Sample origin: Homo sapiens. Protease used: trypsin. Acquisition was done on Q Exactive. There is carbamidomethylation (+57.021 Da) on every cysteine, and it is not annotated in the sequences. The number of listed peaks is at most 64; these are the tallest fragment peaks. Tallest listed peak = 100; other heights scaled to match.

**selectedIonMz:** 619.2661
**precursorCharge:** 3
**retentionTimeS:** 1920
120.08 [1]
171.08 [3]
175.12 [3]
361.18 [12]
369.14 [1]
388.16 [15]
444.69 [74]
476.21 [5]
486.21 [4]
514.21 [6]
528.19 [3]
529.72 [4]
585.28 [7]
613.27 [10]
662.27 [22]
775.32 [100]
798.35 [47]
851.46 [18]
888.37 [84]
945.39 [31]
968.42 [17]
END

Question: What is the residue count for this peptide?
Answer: 18 residues long.

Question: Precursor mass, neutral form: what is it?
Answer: 1854.776 Da, the result of (m/z minus 1.00728) times 3.

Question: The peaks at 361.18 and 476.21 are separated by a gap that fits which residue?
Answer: Gap: 115.03 | Match: aspartate (D) | Residue mass: 115.03

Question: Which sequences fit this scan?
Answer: GDFGHVGQP(ox)GP(ox)P(ox)GEDGER
Certainty: strong
Other possibilities: n/a

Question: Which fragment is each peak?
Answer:
| m/z | ion |
|---|---|
| 120.08 | F immonium |
| 171.08 | internal P(ox)G |
| 175.12 | y1 |
| 361.18 | y3 |
| 388.16 | y7^2 |
| 444.69 | y8^2 |
| 476.21 | y4 |
| 486.21 | a5 |
| 514.21 | b5 |
| 529.72 | y10^2 |
| 585.28 | a6 |
| 613.27 | b6 |
| 662.27 | y6 |
| 775.32 | y7 |
| 798.35 | b8 |
| 888.37 | y8 |
| 945.39 | y9 |
| 968.42 | b10 |

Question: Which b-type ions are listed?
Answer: b5, b6, b8 and b10.

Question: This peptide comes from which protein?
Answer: Collagen alpha-3(V) chain (COL5A3, P25940), residues 566 to 583.

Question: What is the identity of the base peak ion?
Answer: m/z 775.32, ion y7, the last 7 residues (PGEDGER), charge 1+.